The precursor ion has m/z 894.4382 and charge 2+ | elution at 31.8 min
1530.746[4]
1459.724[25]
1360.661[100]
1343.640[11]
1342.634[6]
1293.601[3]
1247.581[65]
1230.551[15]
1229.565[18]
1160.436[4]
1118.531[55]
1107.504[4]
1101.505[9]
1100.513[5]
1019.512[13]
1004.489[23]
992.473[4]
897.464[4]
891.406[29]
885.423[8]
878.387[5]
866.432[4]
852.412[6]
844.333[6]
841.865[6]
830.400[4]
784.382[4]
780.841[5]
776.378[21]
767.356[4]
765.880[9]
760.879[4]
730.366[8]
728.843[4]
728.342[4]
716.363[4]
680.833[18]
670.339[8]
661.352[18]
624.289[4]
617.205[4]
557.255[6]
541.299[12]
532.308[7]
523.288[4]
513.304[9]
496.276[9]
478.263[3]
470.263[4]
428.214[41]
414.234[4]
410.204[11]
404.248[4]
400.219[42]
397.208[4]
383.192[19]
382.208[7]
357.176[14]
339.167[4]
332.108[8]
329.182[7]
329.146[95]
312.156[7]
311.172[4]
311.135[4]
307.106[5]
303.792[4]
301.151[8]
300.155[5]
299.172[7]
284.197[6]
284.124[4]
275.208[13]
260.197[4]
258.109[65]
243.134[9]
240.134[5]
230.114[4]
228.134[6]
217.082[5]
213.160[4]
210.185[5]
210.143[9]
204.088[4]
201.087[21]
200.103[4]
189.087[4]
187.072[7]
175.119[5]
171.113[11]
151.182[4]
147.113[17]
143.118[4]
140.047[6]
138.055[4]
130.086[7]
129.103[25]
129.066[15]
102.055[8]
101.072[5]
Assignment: AGEAVLENLDDEQEKK
Reliability: 99%
Calculated monoisotopic mass: 1786.8585 Da
Precursor error: +1.9 ppm
Backbone bonds with an ion: 14 of 15
Observed mass: 1786.862 Da
Explained peaks:
- 101.072: a2
- 102.055: immonium E
- 129.066: b2
- 129.103: y1-H2O
- 130.086: y1-NH3
- 143.118: int(AV-CO)
- 147.113: y1
- 171.113: int(AV)
- 187.072: int(GE)
- 201.087: int(EA)
- 213.160: int(VL)
- 228.134: int(NL)
- 230.114: a3
- 243.134: int(LE)
- 258.109: b3
- 275.208: y2
- 284.197: int(AVL)
- 300.155: int(EAV)
- 301.151: a4
- 311.135: b4-H2O
- 329.146: b4
- 339.167: int(LEN-H2O)
- 357.176: int(LEN)
- 400.219: a5
- 404.248: y3
- 410.204: b5-H2O
- 428.214: b5
- 470.263: int(LENL)
- 513.304: a6
- 523.288: b6-H2O
- 532.308: y4
- 541.299: b6
- 624.289: y10++
- 661.352: y5
- 670.339: b7
- 680.833: y11++
- 730.366: y12++
- 765.880: y13++
- 767.356: b8-NH3
- 776.378: y6
- 784.382: b8
- 830.400: y14++
- 885.423: parent-H2O++
- 891.406: y7
- 897.464: b9
- 1004.489: y8
- 1100.513: y9-H2O
- 1101.505: y9-NH3
- 1118.531: y9
- 1229.565: y10-H2O
- 1230.551: y10-NH3
- 1247.581: y10
- 1342.634: y11-H2O
- 1343.640: y11-NH3
- 1360.661: y11
- 1459.724: y12

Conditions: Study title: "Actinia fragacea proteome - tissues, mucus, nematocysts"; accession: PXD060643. Species sampled: Actinia fragacea. Sample conditions: extract: SDT buffer protein extract, trypsin digest. Enzyme used for proteolysis: trypsin. Data were collected with HCD fragmentation on Q Exactive HF.